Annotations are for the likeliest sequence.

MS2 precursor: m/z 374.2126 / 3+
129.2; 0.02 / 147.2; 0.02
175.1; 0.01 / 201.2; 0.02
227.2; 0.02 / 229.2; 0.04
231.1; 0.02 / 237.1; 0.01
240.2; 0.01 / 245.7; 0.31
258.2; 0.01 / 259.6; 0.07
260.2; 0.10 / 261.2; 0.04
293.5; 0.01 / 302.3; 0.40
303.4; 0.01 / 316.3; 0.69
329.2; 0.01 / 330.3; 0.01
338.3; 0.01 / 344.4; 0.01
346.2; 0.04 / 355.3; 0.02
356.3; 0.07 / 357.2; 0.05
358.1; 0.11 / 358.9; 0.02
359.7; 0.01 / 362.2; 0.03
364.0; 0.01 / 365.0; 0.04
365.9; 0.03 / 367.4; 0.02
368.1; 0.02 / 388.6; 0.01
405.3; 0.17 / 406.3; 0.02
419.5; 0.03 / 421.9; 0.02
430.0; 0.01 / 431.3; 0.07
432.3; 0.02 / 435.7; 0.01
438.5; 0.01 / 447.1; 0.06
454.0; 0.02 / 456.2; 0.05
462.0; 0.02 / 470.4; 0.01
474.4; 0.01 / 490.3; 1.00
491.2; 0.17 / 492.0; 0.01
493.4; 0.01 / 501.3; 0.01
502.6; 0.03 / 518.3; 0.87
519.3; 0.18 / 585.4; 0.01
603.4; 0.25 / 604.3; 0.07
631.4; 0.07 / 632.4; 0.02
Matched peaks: y1+ = 147.2, y4++ = 245.7, b4++ = 259.6, y2+ = 260.2, y5++ = 302.3, b5++ = 316.3, y3-NH3+ = 358.1, y6++ = 358.9, b3+ = 405.3, b3+ M+1 = 406.3, b7++ = 431.3, y4+ = 490.3, y4+ M+1 = 491.2, b4+ = 518.3, b4+ M+1 = 519.3, y5+ = 603.4, y5+ M+1 = 604.3, b5+ = 631.4, b5+ M+1 = 632.4
Sequences that fit:
#1 KEFLLDDIK 0.99
Monoisotopic mass: 1119.6176 Da
Explained intensity: 83%
Bonds covered: 5 of 8
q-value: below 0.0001
Protein match: Myosin heavy chain, non-muscle (CGI_10008717, K1QXX7)
Residues: 68-76
Species: Magallana gigas
Measured neutral mass: 1119.616 Da
Order taken from the database: K1-F3

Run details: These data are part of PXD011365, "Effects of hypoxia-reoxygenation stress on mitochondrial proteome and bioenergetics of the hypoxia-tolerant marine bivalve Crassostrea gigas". The sample material stems from Magallana gigas. The study asks how hypoxia-reoxygenation stress changes mitochondrial function and the mitochondrial proteome and phosphoproteome of the hypoxia-tolerant Pacific oyster. Gill mitochondria from oysters exposed to normoxia (control), 24 h hypoxia, or hypoxia followed by 1 h reoxygenation were analysed. Total mitochondrial proteome (n=3 per condition) and phosphoprotein-enriched fractions (n=5 per condition) were measured. Conditions of this sample: material: gill mitochondria; extract: phosphoprotein-enriched mitochondrial proteins. The proteins underwent trypsin digestion. Fragment masses are of low resolution, good to about 0.5 m/z.